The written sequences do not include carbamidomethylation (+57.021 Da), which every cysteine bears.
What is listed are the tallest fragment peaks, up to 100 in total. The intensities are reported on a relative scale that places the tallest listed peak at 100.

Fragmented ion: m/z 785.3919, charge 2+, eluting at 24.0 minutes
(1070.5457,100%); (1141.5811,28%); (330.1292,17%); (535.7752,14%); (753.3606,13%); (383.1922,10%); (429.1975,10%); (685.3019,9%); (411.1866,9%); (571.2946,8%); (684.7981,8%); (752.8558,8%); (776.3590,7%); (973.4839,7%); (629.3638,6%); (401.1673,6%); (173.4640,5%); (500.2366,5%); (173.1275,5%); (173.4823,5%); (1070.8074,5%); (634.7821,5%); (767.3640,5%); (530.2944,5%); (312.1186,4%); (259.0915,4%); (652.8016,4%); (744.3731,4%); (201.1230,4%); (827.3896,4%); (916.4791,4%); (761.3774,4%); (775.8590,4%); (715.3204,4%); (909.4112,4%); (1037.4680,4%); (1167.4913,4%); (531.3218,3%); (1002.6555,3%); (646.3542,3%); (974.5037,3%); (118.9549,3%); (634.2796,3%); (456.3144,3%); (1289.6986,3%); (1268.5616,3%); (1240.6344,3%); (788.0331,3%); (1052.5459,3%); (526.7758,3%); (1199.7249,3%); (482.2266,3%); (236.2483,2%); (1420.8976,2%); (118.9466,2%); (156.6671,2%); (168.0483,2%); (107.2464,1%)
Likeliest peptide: EEAVAPGTADVGAASPK - 0.99
Mods: none
Calculated monoisotopic mass: 1568.7682 Da
Error: +0.7 ppm
Share of listed intensity explained: 57%
Cleavages seen: 8 of 16
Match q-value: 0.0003
Protein's organism: Schizosaccharomyces japonicus
Residues whose order the peaks leave open: T8-D10, G12-K17
Explained peaks:
mz,ion
259.0915,b2
312.1186,b3-H2O
330.1292,b3
411.1866,b4-H2O
429.1975,b4
482.2266,b5-H2O
500.2366,b5
526.7758,y12-H2O++
530.2944,y6
535.7752,y12++
571.2946,y13++
629.3638,y7
916.4791,y10
973.4839,y11
1052.5459,y12-H2O
1070.5457,y12
1141.5811,y13
1240.6344,y14

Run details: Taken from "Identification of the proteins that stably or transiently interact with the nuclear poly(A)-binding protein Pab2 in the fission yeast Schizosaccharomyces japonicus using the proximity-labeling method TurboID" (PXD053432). The analysed material came from Schizosaccharomyces japonicus. Sample details: material: vegetative cells; genotype: Pab2-TurboID fusion; treatment: bait: Pab2-TurboID proximity labeling; extract: streptavidin enrichment of biotinylated proteins. Proteins were digested with trypsin. These are HCD spectra acquired on Orbitrap Fusion.